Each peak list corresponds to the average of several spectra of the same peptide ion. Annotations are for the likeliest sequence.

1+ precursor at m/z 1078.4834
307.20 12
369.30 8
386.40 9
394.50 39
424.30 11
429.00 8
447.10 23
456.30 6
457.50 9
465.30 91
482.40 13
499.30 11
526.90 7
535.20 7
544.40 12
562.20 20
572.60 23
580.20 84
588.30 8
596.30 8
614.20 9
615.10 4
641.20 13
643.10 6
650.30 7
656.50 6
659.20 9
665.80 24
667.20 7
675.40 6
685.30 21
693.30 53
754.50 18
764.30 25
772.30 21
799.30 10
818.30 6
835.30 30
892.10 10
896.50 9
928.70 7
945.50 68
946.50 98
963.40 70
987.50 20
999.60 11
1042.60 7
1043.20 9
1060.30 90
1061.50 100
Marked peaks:
| m/z | ion |
|---|---|
| 1061.50 | precursor-NH3 |
| 946.50 | y9-NH3 |
| 465.30 | y4 |
| 580.20 | y5 |
| 963.40 | y9 |
| 945.50 | y9-H2O |
| 693.30 | y6 |
| 835.30 | y8 |
| 764.30 | y7 |
| 685.30 | b7 |
| 772.30 | b8 |
| 562.20 | y5-H2O |
| 307.20 | y2 |
| 499.30 | b5 |
| 614.20 | b6 |
| 596.30 | b6-H2O |
| 667.20 | b7-H2O |
| 615.10 | b6 iso1 |
Candidates, best first:
1) DQAAIDASC(cam)K [0.99]
PTMs: carbamidomethylation on C9
Formula: C42H71N13O18S
Theoretical neutral mass: 1077.4761 Da
Matched intensity: 62%
Taxon: Escherichia coli

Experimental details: The sample analysed here came from Escherichia coli. Ions fragmented via CID. MS2 resolution: low (0.5 m/z tolerance).